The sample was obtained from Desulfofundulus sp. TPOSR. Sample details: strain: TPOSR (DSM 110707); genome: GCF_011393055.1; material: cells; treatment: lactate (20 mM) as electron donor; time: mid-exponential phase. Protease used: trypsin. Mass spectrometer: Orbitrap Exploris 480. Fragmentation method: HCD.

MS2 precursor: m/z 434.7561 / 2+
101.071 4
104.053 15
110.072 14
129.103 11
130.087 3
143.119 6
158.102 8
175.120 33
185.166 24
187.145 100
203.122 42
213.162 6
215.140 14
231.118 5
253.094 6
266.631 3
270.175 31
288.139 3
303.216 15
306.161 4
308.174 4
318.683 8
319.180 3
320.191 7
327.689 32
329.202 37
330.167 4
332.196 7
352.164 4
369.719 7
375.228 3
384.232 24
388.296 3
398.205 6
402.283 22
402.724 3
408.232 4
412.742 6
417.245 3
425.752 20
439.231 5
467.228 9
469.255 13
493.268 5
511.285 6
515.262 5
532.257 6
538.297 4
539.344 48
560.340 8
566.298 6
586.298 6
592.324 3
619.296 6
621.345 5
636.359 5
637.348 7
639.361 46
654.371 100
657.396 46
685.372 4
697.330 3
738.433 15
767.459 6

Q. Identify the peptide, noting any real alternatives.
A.
* TLDHVKR | 99%

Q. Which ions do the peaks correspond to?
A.
  654.371 y5
  187.145 a2
  539.344 y4
  175.120 y1
  327.689 y5 2+
  270.175 y4 2+
  384.232 y6 2+
  402.283 y3
  425.752 precursor-H2O 2+
  303.216 y2
  215.140 b2
  110.072 H immonium
  467.228 b4
  318.683 y5-H2O 2+
  637.348 y5-NH3
  767.459 y6
  566.298 b5
  253.094 internal-DH
  439.231 a4
  636.359 y5-H2O
  330.167 b3
  352.164 internal-DHV
  319.180 y5-NH3 2+
  375.228 y6-H2O 2+

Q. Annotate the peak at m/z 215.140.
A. At m/z 215.140 the ion is b2, which denotes the first 2 residues (TL), charge 1+.

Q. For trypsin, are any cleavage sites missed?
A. Yes, 1; the enzyme did not cut after K6.

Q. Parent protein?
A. FAD-binding protein (GFC01_12280, A0A6N7IV60, Desulfofundulus thermobenzoicus), residues 499 to 505 (other genes whose proteins hold it: 1).

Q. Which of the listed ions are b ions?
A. b2, b3, b4 and b5.